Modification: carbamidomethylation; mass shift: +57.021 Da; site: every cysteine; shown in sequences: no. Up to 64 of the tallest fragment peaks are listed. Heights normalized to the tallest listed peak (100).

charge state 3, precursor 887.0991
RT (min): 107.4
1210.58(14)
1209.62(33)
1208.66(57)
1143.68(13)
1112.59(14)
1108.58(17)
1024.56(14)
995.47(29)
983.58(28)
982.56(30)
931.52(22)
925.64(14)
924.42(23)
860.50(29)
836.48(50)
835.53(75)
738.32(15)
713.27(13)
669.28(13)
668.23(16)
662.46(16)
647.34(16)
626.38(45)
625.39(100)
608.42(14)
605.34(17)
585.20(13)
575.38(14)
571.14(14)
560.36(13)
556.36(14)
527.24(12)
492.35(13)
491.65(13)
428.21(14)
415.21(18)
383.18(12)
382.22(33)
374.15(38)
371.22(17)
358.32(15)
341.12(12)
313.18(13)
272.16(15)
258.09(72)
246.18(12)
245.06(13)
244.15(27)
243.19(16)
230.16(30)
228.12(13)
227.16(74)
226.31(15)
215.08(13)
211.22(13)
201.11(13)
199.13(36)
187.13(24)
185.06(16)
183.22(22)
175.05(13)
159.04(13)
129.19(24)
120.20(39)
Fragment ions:
244.15: y2
358.32: y3
415.21: y4
625.39: y6
313.18: y6(2+)
738.32: y7
835.53: y8
982.56: y9
556.36: y10(2+)
1208.66: y11
258.09: b2
371.22: b3
647.34: b5
227.16: y2-17
341.12: y3-17
230.16: a2
120.20: imm. F
159.04: imm. W
626.38: y6 isotope
836.48: y8 isotope
1209.62: y11 isotope
Hits:
* AWIEFAEDNNGGFPEFPLPLGNPK: 99%
PTMs: none
Molecular formula: C125H175N29O36
Monoisotopic mass: 2658.2755 Da
Precursor error: +0.0 ppm
Explained intensity: 50%
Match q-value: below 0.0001
Residues the ladder does not order: A1-W2, E4-F5, A6-F13, P19-L20, P23-K24

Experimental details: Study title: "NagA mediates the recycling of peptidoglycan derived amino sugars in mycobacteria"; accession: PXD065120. The sample analysed here came from Mycolicibacterium smegmatis. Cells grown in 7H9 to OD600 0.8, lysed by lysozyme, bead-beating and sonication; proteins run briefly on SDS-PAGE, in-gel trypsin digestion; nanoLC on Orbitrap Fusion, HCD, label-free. The digesting enzyme was trypsin. Instrument of acquisition: Orbitrap Fusion. Fragments were measured at unit resolution, so match them within 0.5 m/z.